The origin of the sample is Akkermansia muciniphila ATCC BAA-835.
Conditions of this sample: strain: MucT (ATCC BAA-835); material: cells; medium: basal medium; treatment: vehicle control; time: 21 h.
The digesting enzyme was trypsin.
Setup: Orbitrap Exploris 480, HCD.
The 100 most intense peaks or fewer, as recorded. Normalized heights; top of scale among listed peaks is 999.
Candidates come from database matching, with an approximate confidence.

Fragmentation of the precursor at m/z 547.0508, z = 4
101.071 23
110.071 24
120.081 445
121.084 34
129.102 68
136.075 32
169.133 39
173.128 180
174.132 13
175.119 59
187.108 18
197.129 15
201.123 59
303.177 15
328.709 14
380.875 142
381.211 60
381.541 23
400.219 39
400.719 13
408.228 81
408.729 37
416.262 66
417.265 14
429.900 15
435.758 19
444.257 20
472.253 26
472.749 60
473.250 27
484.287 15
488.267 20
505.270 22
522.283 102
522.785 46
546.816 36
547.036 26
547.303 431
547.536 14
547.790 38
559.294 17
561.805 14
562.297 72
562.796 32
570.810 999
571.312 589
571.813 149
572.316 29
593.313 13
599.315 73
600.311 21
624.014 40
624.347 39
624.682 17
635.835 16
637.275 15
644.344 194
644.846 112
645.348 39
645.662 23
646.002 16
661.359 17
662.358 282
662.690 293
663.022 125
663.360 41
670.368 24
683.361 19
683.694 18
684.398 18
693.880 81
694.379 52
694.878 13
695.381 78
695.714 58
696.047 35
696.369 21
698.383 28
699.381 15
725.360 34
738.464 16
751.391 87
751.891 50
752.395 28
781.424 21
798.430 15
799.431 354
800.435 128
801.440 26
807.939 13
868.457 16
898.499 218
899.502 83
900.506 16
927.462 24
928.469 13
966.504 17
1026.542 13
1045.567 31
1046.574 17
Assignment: TVDRVLDVFPVEQRDQIR (0.99)
Chemical formula: C95H157N29O30
Error: +4.1 ppm
Matched intensity: 84%
Cleavages seen: 14 of 17
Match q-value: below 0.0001
From protein: Twitching motility protein (Amuc_0165, B2ULW5)
Protein positions: 244-261
Organism: Akkermansia muciniphila
Order taken from the database: Q13-D15, Q16-I17
Marked peaks:
570.810,y9^2+
571.312,y9^2+ M+1
120.081,imm. F
799.431,b7
662.690,y16^3+ M+1
662.358,y16^3+
898.499,b8
644.344,y10^2+
173.128,a2
571.813,y9^2+ M+2
380.875,y9^3+
800.435,b7 M+1
663.022,y16^3+ M+2
644.846,y10^2+ M+1
522.283,y8^2+
751.391,y12^2+
899.502,b8 M+1
693.880,y11^2+
408.228,y6^2+
695.381,y17^3+
562.297,y9-NH3^2+
416.262,y3
472.749,y7^2+
381.211,y9^3+ M+1
175.119,y1
201.123,b2
695.714,y17^3+ M+1
694.379,y11^2+ M+1
751.891,y12^2+ M+1
522.785,y8^2+ M+1
663.360,y16^3+ M+3
624.014,y15^3+
400.219,b7^2+
169.133,internal-PV-CO
624.347,y15^3+ M+1
645.348,y10^2+ M+2
408.729,y6^2+ M+1
696.047,y17^3+ M+2
725.360,internal-PVEQRD
121.084,imm. F M+1
562.796,y9-NH3^2+ M+1
1045.567,b9
572.316,y9^2+ M+3
752.395,y12^2+ M+2
473.250,y7^2+ M+1
472.253,b4
801.440,b7 M+2
927.462,y7-NH3
670.368,y5-NH3
101.071,imm. Q
781.424,b7-H2O
444.257,a4
684.398,b6
1046.574,b9 M+1
624.682,y15^3+ M+2
635.835,y10-NH3^2+
900.506,b8 M+2
484.287,internal-DRVL
429.900,y10^3+
798.430,y6-NH3
197.129,internal-PV
561.805,y9-H2O^2+
417.265,y3 M+1
807.939,y13^2+
694.878,y11^2+ M+2
174.132,a2 M+1
400.719,b7^2+ M+1
1026.542,y8-NH3
928.469,y7-NH3 M+1